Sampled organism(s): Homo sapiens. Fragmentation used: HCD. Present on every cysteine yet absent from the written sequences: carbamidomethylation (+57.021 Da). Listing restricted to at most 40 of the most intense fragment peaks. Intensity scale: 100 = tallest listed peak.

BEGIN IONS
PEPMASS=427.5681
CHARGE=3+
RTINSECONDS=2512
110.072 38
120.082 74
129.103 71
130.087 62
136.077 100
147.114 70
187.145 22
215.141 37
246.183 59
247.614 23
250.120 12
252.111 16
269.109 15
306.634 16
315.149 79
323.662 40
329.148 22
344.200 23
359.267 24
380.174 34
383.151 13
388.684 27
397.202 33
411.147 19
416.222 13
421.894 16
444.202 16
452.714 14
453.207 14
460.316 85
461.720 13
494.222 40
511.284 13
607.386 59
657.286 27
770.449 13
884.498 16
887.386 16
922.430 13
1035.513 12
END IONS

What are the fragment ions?
mz,ion
147.114,y1
246.183,y2
359.267,y3
460.316,y4
607.386,y5
770.449,y6
884.498,y7
511.284,y8 2+
397.202,b3
922.430,b7
461.720,b7 2+
1035.513,b8
129.103,y1-H2O
130.087,y1-NH3
380.174,b3-NH3
494.222,b4-NH3
247.614,b4-NH3 2+
657.286,b5-NH3
329.148,b5-NH3 2+
452.714,b7-H2O 2+
453.207,b7-NH3 2+
421.894,p-NH3 3+
187.145,int TL-CO
215.141,int TL
252.111,int HN
269.109,int MH
383.151,int MHN
110.072,Imm-H
120.082,Imm-F
136.077,Imm-Y

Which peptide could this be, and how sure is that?
KMHNYFTLVK, 0.99